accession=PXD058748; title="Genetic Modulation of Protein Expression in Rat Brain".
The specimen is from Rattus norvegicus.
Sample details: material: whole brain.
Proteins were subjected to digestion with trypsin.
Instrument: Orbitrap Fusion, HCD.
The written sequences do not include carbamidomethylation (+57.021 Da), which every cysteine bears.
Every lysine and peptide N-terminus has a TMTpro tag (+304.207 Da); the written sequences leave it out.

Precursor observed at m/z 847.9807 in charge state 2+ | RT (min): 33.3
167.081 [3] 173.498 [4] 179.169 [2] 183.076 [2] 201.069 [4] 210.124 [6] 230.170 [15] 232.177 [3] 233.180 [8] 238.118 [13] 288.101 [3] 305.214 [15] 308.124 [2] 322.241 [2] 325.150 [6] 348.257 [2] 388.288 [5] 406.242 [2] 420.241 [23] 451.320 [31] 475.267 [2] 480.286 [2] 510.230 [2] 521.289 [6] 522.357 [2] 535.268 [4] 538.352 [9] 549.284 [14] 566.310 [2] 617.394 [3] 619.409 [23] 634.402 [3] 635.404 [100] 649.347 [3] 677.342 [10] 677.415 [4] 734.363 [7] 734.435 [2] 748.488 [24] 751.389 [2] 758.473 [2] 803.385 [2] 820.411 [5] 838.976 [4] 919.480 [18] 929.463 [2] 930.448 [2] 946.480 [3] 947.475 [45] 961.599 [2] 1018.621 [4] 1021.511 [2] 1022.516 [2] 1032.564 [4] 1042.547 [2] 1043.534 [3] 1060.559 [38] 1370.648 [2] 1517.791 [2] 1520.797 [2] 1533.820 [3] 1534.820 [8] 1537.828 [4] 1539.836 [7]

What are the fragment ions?
m/z 305.214: whole tag
m/z 420.241: b1
m/z 451.320: y1
m/z 521.289: a2
m/z 538.352: y2
m/z 549.284: b2
m/z 617.394: y3-18
m/z 635.404: y3
m/z 649.347: a3
m/z 677.342: b3
m/z 734.363: b4
m/z 748.488: y4
m/z 838.976: precursor-18(2+)
m/z 919.480: a6
m/z 929.463: b6-18
m/z 930.448: b6-17
m/z 947.475: b6
m/z 961.599: y6
m/z 1018.621: y7
m/z 1032.564: a7
m/z 1042.547: b7-18
m/z 1043.534: b7-17
m/z 1060.559: b7

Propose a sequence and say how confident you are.
DEQGNVLPSK
ID confidence: 99%